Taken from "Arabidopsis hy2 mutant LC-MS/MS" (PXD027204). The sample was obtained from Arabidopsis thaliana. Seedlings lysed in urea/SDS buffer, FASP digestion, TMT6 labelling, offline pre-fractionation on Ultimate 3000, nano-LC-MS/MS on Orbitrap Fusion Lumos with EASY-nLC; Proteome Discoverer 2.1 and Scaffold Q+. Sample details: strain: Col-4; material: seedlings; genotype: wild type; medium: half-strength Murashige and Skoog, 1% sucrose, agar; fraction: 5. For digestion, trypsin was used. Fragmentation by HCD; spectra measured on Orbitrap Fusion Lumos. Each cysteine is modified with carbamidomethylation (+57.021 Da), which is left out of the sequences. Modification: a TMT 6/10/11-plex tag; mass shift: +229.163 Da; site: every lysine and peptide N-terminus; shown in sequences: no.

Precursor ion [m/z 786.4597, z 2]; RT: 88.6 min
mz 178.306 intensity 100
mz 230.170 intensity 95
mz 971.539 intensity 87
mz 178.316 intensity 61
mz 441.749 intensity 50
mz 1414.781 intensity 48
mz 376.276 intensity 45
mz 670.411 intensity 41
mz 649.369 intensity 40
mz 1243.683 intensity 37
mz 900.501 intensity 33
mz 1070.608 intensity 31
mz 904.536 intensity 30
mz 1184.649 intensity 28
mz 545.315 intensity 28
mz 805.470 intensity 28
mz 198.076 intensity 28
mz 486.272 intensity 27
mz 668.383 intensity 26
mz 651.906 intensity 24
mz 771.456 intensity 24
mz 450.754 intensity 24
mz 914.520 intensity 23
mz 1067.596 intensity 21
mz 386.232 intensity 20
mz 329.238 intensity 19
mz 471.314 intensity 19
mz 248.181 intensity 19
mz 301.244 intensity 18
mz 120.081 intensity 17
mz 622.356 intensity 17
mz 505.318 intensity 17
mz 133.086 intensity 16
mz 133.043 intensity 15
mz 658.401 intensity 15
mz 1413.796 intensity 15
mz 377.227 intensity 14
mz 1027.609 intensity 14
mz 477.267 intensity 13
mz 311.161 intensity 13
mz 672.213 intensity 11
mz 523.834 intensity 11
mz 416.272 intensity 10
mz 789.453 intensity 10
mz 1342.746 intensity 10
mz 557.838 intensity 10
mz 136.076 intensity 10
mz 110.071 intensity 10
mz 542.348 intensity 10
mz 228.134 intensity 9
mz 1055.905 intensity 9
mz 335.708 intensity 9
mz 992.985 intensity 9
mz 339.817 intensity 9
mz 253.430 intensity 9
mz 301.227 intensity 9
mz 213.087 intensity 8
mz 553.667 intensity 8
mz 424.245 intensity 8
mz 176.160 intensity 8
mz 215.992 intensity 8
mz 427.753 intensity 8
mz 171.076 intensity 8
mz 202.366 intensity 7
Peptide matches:
1. VSELFVYEK [high]
Calculated mass: 1570.9012 Da; Share of listed intensity explained: 31%; Backbone bonds with an ion: 8 of 8; Residues the ladder does not order: none
Assigned peaks: imm. F at 120.08 | imm. Y at 136.08 | tag ion at 230.17 | a1 at 301.24 | b1 at 329.24 | y1 at 376.28 | b2 at 416.27 | y2 at 505.32 | b3 at 545.32 | b4 at 658.40 | y3 at 668.38 | b5 at 805.47 | b6 at 904.54 | y5 at 914.52 | y6 at 1027.61 | b7 at 1067.60 | y8 at 1243.68